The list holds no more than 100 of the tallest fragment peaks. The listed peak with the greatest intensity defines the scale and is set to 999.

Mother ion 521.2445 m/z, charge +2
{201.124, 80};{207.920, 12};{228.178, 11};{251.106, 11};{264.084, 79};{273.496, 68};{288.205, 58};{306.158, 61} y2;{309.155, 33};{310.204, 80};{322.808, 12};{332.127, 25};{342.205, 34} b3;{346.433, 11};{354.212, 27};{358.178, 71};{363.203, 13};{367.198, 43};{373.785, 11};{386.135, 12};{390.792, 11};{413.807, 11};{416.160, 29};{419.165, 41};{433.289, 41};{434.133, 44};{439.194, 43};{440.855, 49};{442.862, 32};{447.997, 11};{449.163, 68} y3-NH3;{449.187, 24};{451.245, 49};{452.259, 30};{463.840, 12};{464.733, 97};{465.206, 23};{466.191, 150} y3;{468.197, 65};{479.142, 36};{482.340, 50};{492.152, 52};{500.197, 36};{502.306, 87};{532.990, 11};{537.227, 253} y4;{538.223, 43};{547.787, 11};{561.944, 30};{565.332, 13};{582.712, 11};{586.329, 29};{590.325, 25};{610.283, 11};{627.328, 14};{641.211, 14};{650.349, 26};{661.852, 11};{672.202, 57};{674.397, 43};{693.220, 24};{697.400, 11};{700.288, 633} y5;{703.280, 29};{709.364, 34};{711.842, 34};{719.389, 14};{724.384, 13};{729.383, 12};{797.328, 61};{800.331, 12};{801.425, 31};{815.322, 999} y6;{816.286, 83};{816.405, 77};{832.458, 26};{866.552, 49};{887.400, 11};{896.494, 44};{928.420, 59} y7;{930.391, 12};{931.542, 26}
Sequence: LIDYAC[+57.0215]MR
Est. probability: 99%
Modifications: carbamidomethylation on C6
Monoisotopic mass: 1040.4783 Da
Matched intensity: 48%
Bonds covered: 6 of 7
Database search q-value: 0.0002
Neutral mass: 1040.474 Da
Order taken from the database: M7-R8

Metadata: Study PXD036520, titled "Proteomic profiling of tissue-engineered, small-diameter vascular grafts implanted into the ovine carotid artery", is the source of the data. Species: Ovis aries. Proteomic profiling of biodegradable small-diameter tissue-engineered vascular grafts explanted from the sheep carotid artery after long-term implantation, to find molecular signatures of graft remodelling or failure. Grafts are compared with intact contralateral carotid arteries from the same animals. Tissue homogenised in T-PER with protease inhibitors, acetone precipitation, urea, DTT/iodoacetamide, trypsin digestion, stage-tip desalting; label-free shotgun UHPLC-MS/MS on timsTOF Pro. Proteolysis was carried out with trypsin. Spectra were acquired on timsTOF Pro.